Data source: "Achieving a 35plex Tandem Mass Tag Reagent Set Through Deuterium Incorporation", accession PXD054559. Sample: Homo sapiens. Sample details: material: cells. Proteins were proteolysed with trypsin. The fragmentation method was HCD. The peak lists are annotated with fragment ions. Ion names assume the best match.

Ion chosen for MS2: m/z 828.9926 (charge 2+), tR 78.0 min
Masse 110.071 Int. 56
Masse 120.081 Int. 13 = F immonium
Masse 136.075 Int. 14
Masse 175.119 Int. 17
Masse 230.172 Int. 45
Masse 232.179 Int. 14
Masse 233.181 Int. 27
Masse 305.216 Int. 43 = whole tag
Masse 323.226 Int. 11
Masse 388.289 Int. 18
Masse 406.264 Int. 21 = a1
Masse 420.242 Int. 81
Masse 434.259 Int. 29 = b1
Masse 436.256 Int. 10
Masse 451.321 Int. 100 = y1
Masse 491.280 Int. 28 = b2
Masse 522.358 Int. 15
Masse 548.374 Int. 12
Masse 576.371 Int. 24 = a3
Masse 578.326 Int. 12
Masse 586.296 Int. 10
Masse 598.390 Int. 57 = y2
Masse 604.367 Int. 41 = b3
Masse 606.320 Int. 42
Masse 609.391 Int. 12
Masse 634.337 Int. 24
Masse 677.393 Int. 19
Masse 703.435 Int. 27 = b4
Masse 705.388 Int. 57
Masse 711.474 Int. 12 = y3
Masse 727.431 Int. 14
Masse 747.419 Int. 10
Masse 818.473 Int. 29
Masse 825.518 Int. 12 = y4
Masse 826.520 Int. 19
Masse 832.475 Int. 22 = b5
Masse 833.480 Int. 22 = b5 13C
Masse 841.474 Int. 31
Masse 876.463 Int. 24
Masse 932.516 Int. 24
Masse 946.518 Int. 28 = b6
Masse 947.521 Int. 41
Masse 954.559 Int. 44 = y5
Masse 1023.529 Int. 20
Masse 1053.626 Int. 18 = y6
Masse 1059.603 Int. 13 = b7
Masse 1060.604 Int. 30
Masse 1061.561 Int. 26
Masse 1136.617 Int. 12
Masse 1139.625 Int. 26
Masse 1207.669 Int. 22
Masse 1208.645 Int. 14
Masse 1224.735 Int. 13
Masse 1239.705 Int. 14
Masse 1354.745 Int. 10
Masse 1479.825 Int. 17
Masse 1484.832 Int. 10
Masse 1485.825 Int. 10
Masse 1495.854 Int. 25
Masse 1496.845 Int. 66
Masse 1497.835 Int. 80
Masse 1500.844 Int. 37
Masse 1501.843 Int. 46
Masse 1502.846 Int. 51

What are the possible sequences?
  [TMTpro]-EGIVENLFK[TMTpro] [0.99]
Likely co-fragmented peptide: [TMTpro]-DWVLNEFK[TMTpro] (2+), giving 606.320 is b2 | 705.388 is b3 | 727.431 is y3 | 818.473 is b4 | 841.474 is y4 | 932.516 is b5 | 1061.561 is b6 | 1239.705 is y7